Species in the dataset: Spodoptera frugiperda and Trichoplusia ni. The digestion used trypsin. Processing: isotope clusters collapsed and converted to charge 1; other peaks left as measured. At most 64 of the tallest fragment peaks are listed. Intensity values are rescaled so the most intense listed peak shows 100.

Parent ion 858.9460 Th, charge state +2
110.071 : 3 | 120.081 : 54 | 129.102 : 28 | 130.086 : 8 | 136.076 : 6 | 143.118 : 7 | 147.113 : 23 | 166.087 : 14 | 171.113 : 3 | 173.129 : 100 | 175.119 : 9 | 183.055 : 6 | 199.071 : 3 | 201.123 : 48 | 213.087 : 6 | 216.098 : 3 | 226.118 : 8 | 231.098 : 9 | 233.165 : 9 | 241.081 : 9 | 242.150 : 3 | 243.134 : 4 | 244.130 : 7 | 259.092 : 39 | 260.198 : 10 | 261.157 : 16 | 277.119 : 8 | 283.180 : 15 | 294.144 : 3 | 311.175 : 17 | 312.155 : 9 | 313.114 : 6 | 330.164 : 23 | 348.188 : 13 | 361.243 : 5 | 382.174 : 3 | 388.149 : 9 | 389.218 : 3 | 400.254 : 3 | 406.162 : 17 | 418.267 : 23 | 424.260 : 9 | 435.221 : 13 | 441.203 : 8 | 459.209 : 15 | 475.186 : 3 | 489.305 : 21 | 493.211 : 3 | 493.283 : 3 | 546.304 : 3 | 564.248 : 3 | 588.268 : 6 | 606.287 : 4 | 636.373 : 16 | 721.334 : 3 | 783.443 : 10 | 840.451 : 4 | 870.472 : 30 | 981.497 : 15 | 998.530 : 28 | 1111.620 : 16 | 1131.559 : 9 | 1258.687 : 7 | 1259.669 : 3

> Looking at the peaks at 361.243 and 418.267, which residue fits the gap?
Observed difference: 57.024. Matching residue: glycine (G). Residue mass: 57.021.

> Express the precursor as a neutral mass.
From (m/z − 1.00728) × 2 we get 1715.877 Da.

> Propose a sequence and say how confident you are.
#1 SIEEFIQSFFAGTLK | 0.99

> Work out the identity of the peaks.
imm F: 120.08
y1-H2O: 129.10
y1-NH3: 130.09
y1: 147.11
a2: 173.13
b2: 201.12
QS internal: 216.10
EE-CO internal: 231.10
EE-H2O internal: 241.08
IQ internal: 242.15
IE internal: 243.13
EE internal: 259.09
y2: 260.20
EF internal: 277.12
b3-H2O: 312.16
b3: 330.16
y3: 361.24
SFF internal: 382.17
EEF-H2O internal: 388.15
FIQ internal: 389.22
y4-H2O: 400.25
EEF internal: 406.16
y4: 418.27
b4-H2O: 441.20
b4: 459.21
y5: 489.31
b5-H2O: 588.27
b5: 606.29
y6: 636.37
y7: 783.44
y8: 870.47
y9-NH3: 981.50
y9: 998.53
y10: 1111.62
y11: 1258.69

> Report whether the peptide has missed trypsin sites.
Count: 0.

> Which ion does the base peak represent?
The ion at m/z 173.129 is a2, corresponding to the first 2 residues (SI), charge 1+, minus CO.

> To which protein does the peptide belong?
Protein disulfide-isomerase (SFRICE_018487, A0A2H1VU96, Spodoptera frugiperda), residues 336 to 350 (shared; other genes: 1).